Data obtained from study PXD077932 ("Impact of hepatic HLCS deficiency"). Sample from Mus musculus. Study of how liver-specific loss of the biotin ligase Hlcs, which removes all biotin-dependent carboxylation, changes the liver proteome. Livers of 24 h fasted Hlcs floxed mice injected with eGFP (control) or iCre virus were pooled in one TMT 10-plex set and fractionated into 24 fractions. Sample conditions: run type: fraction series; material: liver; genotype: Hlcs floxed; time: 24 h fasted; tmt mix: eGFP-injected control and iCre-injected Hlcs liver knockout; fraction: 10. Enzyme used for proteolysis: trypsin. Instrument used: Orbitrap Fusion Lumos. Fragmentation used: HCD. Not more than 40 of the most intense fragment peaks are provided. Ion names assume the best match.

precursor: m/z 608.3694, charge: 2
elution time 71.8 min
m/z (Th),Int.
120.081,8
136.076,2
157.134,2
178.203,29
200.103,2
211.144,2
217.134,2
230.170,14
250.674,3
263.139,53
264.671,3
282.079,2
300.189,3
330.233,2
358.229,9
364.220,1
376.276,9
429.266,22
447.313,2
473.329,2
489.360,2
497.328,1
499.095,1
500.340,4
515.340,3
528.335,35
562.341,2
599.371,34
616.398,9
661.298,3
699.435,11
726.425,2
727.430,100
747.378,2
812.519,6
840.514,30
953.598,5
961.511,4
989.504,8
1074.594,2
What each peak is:
y2 +PF 263.139
b1 +(tmt)-Q 358.229
b2 +A 429.266
b3 +V 528.335
b4 +A 599.371
b5 +Q 727.430
b6 +I 840.514
b7 +L 953.598
a1 330.233
a3 500.340
a5 699.435
a6 812.519
internal AQ 200.103
internal LP 211.144
F immonium 120.081
intact tag 230.170
Proposed peptides:
- (tmt)-QAVAQILPF - 0.99
Mods: a TMT 6/10/11-plex tag on the N-terminus
Chemical formula: C55[13C]4H95N12[15N]O14
Calculated mass: 1214.7226 Da
Precursor mass error: +1.4 ppm
Backbone bonds with an ion: 7 of 8
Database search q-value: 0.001
Protein match: GDH/6PGL endoplasmic bifunctional protein (H6pd, Q8CFX1)
Cleavage: one end was not made by the enzyme
Order not fixed by the main ion series: P8-F9